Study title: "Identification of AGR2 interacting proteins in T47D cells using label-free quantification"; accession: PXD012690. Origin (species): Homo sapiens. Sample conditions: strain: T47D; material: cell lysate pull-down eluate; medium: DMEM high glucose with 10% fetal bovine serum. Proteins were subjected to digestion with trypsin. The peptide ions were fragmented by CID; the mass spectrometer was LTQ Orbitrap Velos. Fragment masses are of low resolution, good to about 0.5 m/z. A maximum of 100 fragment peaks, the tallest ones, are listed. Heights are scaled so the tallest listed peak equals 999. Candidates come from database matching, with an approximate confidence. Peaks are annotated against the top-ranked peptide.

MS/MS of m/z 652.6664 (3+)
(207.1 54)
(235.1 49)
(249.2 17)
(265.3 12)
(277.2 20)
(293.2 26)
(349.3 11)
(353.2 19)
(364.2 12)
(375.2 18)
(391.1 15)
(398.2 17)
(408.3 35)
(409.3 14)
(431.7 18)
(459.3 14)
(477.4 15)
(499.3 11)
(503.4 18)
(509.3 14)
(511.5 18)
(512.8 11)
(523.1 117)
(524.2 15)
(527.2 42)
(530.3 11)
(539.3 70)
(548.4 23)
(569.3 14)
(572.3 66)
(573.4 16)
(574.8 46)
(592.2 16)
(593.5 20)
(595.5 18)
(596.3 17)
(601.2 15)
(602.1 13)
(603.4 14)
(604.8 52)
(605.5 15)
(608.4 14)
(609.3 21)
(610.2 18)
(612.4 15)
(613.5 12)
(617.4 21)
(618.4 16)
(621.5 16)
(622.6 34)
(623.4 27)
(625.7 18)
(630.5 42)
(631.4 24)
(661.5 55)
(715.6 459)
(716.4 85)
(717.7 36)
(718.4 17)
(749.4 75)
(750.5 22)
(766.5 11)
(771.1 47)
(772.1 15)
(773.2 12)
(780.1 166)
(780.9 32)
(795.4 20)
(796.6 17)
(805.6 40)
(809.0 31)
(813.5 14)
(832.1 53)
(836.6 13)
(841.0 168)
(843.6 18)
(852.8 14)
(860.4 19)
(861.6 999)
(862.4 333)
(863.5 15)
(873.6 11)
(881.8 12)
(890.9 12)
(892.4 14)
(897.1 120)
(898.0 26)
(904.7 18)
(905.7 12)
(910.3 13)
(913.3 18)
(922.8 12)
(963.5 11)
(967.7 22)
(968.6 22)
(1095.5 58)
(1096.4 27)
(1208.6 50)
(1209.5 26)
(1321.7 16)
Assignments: 207.1 is a(2), 235.1 is b(2), 523.1 is y(9)++, 527.2 is b(4), 539.3 is b(10)-H2O++, 548.4 is b(10)++, 604.8 is b(11)++, 617.4 is y(5)-H2O, 661.5 is b(12)++, 715.6 is y(13)++, 780.1 is y(14)++, 841.0 is b(15)++, 861.6 is y(15)++ or y(7), 897.1 is y(16)++, 1095.5 is b(10), 1096.4 is b(10) iso1, 1208.6 is b(11), 1209.5 is b(11) iso1
Call: YAYEPADTALLLDNMKK
P(correct): 0.99
Theoretical neutral mass: 1954.9710 Da
Error: +3.2 ppm
Cleavages seen: 9 of 16
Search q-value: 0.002
Protein match: Anterior gradient protein 2 homolog (AGR2, O95994)
Protein positions: 150-166
Observed mass: 1954.977 Da
Order not shown by the fragments: P5-T8, A9-L10, D13-M15